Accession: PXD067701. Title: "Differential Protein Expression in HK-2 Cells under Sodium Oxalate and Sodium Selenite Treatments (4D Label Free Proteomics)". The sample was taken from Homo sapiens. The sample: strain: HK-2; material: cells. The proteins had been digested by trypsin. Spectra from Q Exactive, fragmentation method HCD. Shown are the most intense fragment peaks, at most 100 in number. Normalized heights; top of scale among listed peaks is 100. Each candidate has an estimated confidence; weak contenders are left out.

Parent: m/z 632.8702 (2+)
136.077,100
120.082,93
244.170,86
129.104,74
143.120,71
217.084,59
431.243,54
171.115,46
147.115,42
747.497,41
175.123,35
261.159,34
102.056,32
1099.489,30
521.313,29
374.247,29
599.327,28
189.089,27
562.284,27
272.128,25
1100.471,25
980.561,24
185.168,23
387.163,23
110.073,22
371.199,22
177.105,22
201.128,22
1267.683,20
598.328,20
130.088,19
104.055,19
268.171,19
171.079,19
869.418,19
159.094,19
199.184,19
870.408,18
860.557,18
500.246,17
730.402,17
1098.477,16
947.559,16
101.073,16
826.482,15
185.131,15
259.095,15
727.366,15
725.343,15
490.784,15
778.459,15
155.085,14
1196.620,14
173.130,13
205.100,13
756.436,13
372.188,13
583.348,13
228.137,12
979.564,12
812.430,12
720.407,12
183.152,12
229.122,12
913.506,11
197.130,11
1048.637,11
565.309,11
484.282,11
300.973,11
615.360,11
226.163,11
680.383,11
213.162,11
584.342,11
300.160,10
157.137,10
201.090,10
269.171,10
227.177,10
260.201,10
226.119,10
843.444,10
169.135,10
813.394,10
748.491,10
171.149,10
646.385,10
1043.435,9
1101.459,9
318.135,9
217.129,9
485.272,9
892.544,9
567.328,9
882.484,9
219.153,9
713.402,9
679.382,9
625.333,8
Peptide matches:
- TDTSIILFLNK, firm, 99%
PTMs: none
Mass error: +14.5 ppm
Explained intensity: 25%
Bonds covered: 8 of 10
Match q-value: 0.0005
Precursor neutral mass: 1263.726 Da
Specificity: one end was not made by the enzyme
Residues the ladder does not order: T1-D2
Annotation: 120.082 -> imm(F), 129.104 -> y1-H2O, 130.088 -> y1-NH3, 147.115 -> y1, 189.089 -> a2, 217.084 -> b2, 261.159 -> y2, 318.135 -> b3, 374.247 -> y3, 387.163 -> b4-H2O, 500.246 -> b5-H2O, 521.313 -> y4, 747.497 -> y6, 860.557 -> y7, 1048.637 -> y9